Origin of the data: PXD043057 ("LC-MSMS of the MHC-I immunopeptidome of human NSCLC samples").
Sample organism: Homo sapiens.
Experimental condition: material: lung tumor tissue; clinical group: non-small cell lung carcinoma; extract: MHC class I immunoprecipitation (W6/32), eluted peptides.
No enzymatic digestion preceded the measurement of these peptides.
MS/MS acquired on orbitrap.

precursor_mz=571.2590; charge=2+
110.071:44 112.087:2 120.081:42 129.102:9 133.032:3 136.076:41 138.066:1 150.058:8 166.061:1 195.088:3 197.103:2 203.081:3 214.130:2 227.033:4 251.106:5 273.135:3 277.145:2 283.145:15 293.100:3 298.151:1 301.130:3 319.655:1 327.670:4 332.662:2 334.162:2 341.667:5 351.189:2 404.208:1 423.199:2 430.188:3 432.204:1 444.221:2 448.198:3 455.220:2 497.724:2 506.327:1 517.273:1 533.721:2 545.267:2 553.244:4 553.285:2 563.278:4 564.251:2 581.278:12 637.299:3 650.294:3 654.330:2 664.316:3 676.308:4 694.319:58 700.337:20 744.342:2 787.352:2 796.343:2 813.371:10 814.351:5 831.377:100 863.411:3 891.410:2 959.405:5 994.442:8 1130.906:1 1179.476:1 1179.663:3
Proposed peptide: FYHGRTETM, secure, 99%
Modified residues: none
Chemical formula: C50H72N14O15S
Calculated monoisotopic mass: 1140.5022 Da
Precursor error: +1.1 ppm
Backbone bonds with an ion: 6 of 8
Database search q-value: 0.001
Source protein: Peroxisomal carnitine O-octanoyltransferase (CROT, Q9UKG9)
Species: Homo sapiens
Peak assignments: 150.058 (y1), 251.106 (y2), 637.299 (y5), 694.319 (y6), 831.377 (y7), 994.442 (y8), 497.724 (y8²⁺), 448.198 (b3), 891.410 (b7), 676.308 (y6-H2O), 813.371 (y7-H2O), 814.351 (y7-NH3), 430.188 (b3-H2O), 283.145 (a2), 863.411 (a7), 195.088 (int. HG), 214.130 (int. GR), 273.135 (int. YH-CO), 301.130 (int. YH), 351.189 (int. HGR), 444.221 (int. GRTE), 110.071 (H immonium), 112.087 (R-NH3 immonium), 120.081 (F immonium), 136.076 (Y immonium)